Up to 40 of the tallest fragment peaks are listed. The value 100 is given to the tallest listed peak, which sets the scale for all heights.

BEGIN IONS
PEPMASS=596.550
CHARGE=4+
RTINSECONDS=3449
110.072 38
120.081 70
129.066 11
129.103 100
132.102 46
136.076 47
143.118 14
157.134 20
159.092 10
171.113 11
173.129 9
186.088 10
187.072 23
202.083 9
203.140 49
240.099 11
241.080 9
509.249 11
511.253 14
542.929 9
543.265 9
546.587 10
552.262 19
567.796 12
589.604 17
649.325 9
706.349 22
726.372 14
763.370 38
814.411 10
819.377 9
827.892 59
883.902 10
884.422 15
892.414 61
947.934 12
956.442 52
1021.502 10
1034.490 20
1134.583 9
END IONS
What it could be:
* GFRHIDSAHLYNNEEQVGLAI | high, 99%
Calculated mass: 2382.1717 Da; Share of listed intensity explained: 70%; Bonds covered: 12 of 20; Order taken from the database: G1-D6, S7-H9, V17-G18
Peaks accounted for: 132.102 y1 | 203.140 y2 | 726.372 b6 | 1021.502 b9 | 511.253 b9^2 | 1134.583 b10 | 567.796 b10^2 | 649.325 b11^2 | 706.349 b12^2 | 763.370 b13^2 | 509.249 b13^3 | 827.892 b14^2 | 552.262 b14^3 | 892.414 b15^2 | 956.442 b16^2 | 1034.490 b18^2 | 819.377 b14-NH3^2 | 883.902 b15-NH3^2 | 947.934 b16-NH3^2 | 143.118 internal GL-CO | 171.113 internal GL | 110.072 Imm-H | 120.081 Imm-F | 136.076 Imm-Y

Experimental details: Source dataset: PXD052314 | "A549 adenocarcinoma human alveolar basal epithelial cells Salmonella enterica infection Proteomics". Species in the dataset: Escherichia coli and Homo sapiens. Proteolytic digestion was not part of the sample preparation. Recorded with HCD fragmentation (instrument: Orbitrap Exploris 480).